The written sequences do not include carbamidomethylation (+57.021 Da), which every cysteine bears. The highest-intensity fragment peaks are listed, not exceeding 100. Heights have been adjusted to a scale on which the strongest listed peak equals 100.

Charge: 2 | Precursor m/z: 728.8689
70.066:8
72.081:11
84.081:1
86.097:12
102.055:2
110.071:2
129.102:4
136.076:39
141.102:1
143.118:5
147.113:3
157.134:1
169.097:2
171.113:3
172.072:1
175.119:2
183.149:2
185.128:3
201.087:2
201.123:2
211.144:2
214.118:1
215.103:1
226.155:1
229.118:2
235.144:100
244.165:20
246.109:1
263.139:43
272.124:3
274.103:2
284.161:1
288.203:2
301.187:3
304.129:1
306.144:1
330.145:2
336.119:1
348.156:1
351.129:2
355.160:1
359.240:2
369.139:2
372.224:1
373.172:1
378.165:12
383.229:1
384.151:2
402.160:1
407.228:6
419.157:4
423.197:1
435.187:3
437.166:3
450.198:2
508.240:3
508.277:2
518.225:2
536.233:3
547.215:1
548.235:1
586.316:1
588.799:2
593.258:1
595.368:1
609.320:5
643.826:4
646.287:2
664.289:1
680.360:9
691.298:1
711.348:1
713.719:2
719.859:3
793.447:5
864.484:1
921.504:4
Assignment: YVDGTGAIATTYPK
Conf.: 0.99
Molecular formula: C66H101N15O22
Calculated monoisotopic mass: 1455.7246 Da
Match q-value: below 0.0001
Protein: Phosphoribosylformylglycinamidine synthase (CNAG_04192, J9VWG3)
Organism: Cryptococcus neoformans
Measured neutral mass: 1455.723 Da
Fragment ions:
147.113 → y1
244.165 → y2
407.228 → y3
508.277 → y4
609.320 → y5
680.360 → y6
793.447 → y7
864.484 → y8
921.504 → y9
263.139 → b2
378.165 → b3
435.187 → b4
536.233 → b5
593.258 → b6
664.289 → b7
129.102 → y1-H2O
226.155 → y2-H2O
588.799 → y12-H2O++
518.225 → b5-H2O
646.287 → b7-H2O
235.144 → a2
508.240 → a5
719.859 → p-H2O++
157.134 → internal-AI-CO
185.128 → internal-AI
215.103 → internal-VD
272.124 → internal-VDG
274.103 → internal-DGT
373.172 → internal-VDGT
70.066 → immonium P
72.081 → immonium V
84.081 → immonium K-NH3
86.097 → immonium L/I
136.076 → immonium Y

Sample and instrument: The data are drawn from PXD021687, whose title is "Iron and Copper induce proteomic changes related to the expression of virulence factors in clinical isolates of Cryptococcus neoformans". This one is from Cryptococcus neoformans VNI. Sample details: strain: clinical isolate 2807 (VNI); material: cytoplasmic protein extract of yeast cells; medium: minimal medium. Protease used: trypsin. Which instrument? Q Exactive HF.